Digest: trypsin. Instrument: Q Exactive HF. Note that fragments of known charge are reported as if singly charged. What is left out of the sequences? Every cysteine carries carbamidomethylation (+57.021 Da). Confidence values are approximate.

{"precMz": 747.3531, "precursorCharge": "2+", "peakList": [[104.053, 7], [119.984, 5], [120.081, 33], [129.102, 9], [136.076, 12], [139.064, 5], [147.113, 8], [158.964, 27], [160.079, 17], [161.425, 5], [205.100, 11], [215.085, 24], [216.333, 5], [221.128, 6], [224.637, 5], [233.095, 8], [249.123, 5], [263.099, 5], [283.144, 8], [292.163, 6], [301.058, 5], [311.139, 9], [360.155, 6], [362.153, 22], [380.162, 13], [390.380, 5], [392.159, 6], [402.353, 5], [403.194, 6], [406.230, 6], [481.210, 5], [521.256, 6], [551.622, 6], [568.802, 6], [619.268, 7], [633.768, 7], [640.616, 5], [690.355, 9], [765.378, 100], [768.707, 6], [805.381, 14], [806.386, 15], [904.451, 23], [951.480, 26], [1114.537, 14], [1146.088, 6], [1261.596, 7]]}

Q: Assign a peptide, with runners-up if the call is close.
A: MTFYSVPFDSATK
Confidence in the match: 99%
Lower-ranked matches: none in contention

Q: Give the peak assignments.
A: 104.053 [immonium M]; 120.081 [immonium F]; 129.102 [y1-H2O]; 136.076 [immonium Y]; 147.113 [y1]; 205.100 [a2]; 215.085 [b2-H2O]; 221.128 [int(TF-CO)]; 233.095 [b2]; 249.123 [int(TF)]; 283.144 [int(FY-CO)]; 311.139 [int(FY)]; 360.155 [int(PFD)]; 362.153 [b3-H2O]; 380.162 [b3]; 406.230 [y4]; 521.256 [y5]; 619.268 [int(PFDSAT)]; 765.378 [y7]; 951.480 [y9]; 1114.537 [y10]; 1261.596 [y11]